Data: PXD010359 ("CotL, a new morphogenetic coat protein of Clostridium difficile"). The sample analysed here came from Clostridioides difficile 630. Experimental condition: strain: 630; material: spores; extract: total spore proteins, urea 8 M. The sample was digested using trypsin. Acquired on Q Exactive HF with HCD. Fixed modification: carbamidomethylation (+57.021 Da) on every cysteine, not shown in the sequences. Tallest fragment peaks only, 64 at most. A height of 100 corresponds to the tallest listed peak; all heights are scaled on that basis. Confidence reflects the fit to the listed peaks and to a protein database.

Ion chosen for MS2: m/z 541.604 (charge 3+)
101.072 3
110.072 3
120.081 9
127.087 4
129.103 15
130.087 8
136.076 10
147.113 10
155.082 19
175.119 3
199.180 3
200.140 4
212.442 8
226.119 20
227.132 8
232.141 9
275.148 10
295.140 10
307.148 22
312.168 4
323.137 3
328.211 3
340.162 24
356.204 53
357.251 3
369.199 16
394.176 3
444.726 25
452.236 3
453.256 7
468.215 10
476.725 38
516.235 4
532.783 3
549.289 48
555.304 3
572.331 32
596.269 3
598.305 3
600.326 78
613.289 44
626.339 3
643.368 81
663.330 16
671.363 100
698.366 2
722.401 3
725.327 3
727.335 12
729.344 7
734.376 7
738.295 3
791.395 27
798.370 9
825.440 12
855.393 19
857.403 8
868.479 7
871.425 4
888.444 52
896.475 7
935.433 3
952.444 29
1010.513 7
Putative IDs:
- RAGAPFAPGANPM[+15.9949]HGR - 99%
Formula: C69H107N25O19S
Matched intensity: 86%
Cleavages seen: 12 of 15
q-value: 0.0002
Protein: Formate acetyltransferase (plfB, Q189V5)
Position in protein: 612-627
Order not shown by the fragments: R1-A4
Peak annotations: 175.119 -> y1; 232.141 -> y2; 369.199 -> y3; 516.235 -> y4; 613.289 -> y5; 307.148 -> y5^2; 727.335 -> y6; 798.370 -> y7; 855.393 -> y8; 952.444 -> y9; 476.725 -> y9^2; 356.204 -> b4; 453.256 -> b5; 227.132 -> b5^2; 600.326 -> b6; 671.363 -> b7; 825.440 -> b9; 896.475 -> b10; 1010.513 -> b11; 452.236 -> y4-CH4SO; 549.289 -> y5-CH4SO; 275.148 -> y5-CH4SO^2; 663.330 -> y6-CH4SO; 791.395 -> y8-CH4SO; 888.444 -> y9-CH4SO; 444.726 -> y9-CH4SO^2; 468.215 -> y9-NH3^2; 328.211 -> a4; 572.331 -> a6; 643.368 -> a7; 868.479 -> a10; 127.087 -> PG-CO internal; 155.082 -> PG internal; 226.119 -> GAP internal; 340.162 -> PGAN internal; 110.072 -> imm(H); 120.081 -> imm(F)